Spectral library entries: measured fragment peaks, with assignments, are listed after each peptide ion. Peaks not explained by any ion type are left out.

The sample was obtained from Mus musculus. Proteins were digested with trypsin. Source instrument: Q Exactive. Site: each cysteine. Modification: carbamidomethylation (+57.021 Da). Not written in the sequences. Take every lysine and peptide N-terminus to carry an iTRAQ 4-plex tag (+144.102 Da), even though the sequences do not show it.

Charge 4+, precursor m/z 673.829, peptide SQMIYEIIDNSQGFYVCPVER
(102.055 : 21) "immonium E"; (104.053 : 26) "immonium M"; (120.081 : 98) "immonium F"
(136.076 : 100) "immonium Y"; (145.109 : 48) "tag ion"; (175.119 : 92) "y1"
(232.140 : 31) "b1"; (304.161 : 42) "y2"; (360.200 : 20) "b2"
(491.241 : 43) "b3"; (500.283 : 52) "y4"; (604.324 : 47) "b4"
(660.319 : 27) "y5"; (759.385 : 23) "y6"; (767.391 : 18) "b5"
(896.431 : 30) "b6"; (922.446 : 17) "y7"; (1009.521 : 15) "b7"
Chance of being right: 99%

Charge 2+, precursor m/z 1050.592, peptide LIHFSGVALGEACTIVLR
(110.071 : 69) "immonium H"; (120.081 : 20) "immonium F"; (145.109 : 100) "tag ion"
(158.092 : 24) "y1-NH3"; (175.119 : 89) "y1"; (223.155 : 10) "internal IH-CO"
(230.198 : 24) "a1"; (232.075 : 10) "internal AC"; (251.150 : 20) "internal IH"
(257.140 : 29) "internal HF-CO"; (258.108 : 11) "internal GEA"; (258.193 : 100) "b1"
(285.134 : 33) "internal HF"; (315.165 : 19) "internal SGVA"; (333.120 : 10) "internal ACT"
(371.277 : 69) "b2"; (375.170 : 12) "internal CTI"; (480.341 : 49) "a3"
(508.338 : 32) "b3"; (601.402 : 13) "y5"; (627.409 : 15) "a4"
(655.403 : 16) "b4"; (832.476 : 42) "y7"; (1018.532 : 31) "y9"
(1131.611 : 15) "y10"; (1202.653 : 28) "y11"; (1358.738 : 22) "y13"
(1445.782 : 46) "y14"; (1592.847 : 34) "y15"; (1729.911 : 14) "y16"
Chance of being right: 99%

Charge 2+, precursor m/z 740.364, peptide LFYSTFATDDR
(112.087 : 4) "immonium R-NH3"; (120.081 : 23) "immonium F"; (136.076 : 18) "immonium Y"
(145.108 : 47) "tag ion"; (158.092 : 12) "y1-NH3"; (175.119 : 89) "y1"
(230.198 : 19) "a1"; (249.123 : 4) "internal TF"; (258.193 : 36) "b1"
(273.119 : 13) "y2-NH3"; (280.128 : 4) "y5-H2O^2"; (283.144 : 6) "internal FY-CO"
(290.146 : 100) "y2"; (311.139 : 5) "internal FY"; (320.160 : 4) "internal TFA"
(377.267 : 5) "a2"; (388.145 : 7) "y3-NH3"; (405.173 : 6) "y3"
(405.262 : 17) "b2"; (489.194 : 6) "y4-NH3"; (506.220 : 5) "y4"
(540.330 : 15) "a3"; (560.231 : 4) "y5-NH3"; (568.325 : 13) "b3"
(577.257 : 10) "y5"; (637.348 : 10) "b4-H2O"; (655.358 : 5) "b4"
(724.326 : 12) "y6"; (738.396 : 7) "b5-H2O"; (825.374 : 13) "y7"
(894.394 : 4) "y8-H2O"; (912.406 : 34) "y8"; (1075.468 : 31) "y9"
(1222.536 : 39) "y10"
Chance of being right: 99%